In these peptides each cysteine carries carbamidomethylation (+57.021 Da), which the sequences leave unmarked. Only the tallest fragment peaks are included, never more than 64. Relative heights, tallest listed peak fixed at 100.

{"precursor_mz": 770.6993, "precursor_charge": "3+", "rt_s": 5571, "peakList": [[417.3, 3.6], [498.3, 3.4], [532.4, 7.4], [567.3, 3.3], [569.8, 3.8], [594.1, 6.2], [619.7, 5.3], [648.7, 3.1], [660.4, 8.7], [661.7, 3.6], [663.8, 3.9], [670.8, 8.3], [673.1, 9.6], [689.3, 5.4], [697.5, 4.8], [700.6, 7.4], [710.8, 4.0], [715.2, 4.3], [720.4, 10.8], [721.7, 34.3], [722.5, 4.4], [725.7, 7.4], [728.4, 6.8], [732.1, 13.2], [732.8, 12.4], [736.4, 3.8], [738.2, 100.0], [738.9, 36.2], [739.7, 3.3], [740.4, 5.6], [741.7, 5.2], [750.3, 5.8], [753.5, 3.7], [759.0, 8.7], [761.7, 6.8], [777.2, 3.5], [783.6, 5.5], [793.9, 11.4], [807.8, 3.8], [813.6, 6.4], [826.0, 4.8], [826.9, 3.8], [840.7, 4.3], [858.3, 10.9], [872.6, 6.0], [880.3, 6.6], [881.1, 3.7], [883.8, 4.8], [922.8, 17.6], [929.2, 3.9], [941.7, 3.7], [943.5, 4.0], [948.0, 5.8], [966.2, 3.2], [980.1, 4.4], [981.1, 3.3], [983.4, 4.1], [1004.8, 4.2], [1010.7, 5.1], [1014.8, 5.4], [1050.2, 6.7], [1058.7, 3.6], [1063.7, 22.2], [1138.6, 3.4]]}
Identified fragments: 738.2 = parent-98^3+; 1063.7 = y18^2+; 922.8 = y16^2+; 793.9 = y14^2+; 858.3 = y15^2+; 673.1 = y12^2+; 660.4 = y5; 670.8 = b13-98^2+; 532.4 = y4; 872.6 = y7; 740.4 = b7-98; 943.5 = y8; 417.3 = y3; 1058.7 = y9; 777.2 = b15-98^2+; 498.3 = b5-98
Top hit: IAS(+79.97)DEEIQGTKDAVIQDLER (prob. 98%)
Formula: C93H157N26O40P
Precursor error: -1.2 ppm
Explained intensity: 42%
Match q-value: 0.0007

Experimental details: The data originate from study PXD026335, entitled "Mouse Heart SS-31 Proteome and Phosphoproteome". The biological material was derived from Mus musculus. The sample: material: heart; extract: phosphopeptide enrichment (Fe-IMAC); method: LTQ Orbitrap Velos, CID ion trap MS/MS. Digestion of the proteins employed trypsin. Fragmentation method: CID. Low-resolution MS/MS; allow 0.5 m/z on fragment masses.